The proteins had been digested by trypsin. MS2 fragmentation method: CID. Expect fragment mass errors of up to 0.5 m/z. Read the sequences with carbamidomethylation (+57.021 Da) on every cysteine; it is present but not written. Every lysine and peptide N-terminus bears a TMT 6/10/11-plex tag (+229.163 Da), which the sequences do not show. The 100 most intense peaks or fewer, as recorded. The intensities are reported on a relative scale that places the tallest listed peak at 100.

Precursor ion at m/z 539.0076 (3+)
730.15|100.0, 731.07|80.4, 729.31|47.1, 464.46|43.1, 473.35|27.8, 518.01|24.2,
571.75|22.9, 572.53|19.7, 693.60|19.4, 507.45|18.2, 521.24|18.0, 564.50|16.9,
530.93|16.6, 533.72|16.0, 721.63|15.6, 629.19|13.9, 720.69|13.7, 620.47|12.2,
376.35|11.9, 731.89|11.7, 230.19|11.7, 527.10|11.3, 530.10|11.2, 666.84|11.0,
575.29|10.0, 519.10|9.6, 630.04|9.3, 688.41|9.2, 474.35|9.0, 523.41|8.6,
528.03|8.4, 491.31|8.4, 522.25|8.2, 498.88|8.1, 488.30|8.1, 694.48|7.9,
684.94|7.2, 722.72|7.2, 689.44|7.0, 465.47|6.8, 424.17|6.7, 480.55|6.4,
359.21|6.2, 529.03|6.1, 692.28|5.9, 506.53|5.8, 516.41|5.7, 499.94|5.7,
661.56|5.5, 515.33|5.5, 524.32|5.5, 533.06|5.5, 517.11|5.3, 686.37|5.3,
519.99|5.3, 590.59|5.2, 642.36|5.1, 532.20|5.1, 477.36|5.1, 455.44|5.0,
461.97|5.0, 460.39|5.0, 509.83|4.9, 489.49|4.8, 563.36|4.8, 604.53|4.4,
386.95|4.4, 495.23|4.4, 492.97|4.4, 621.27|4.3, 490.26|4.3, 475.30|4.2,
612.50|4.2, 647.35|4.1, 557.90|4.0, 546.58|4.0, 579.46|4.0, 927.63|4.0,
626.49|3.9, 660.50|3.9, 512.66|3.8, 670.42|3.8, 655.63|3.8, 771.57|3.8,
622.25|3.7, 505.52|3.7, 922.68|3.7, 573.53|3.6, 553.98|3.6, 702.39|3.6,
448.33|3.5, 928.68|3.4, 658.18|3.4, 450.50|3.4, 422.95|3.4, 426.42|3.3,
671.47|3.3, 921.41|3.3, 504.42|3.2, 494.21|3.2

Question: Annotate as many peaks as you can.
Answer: {"376.35": "y1", "473.35": "y2", "927.63": "y4", "464.46": "y4++", "521.24": "y5++", "564.50": "y6++", "629.19": "y7++", "488.30": "b2", "575.29": "b3", "688.41": "b4", "571.75": "b6++", "474.35": "y2 isotope"}

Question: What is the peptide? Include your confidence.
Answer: EESLPKPK - 0.98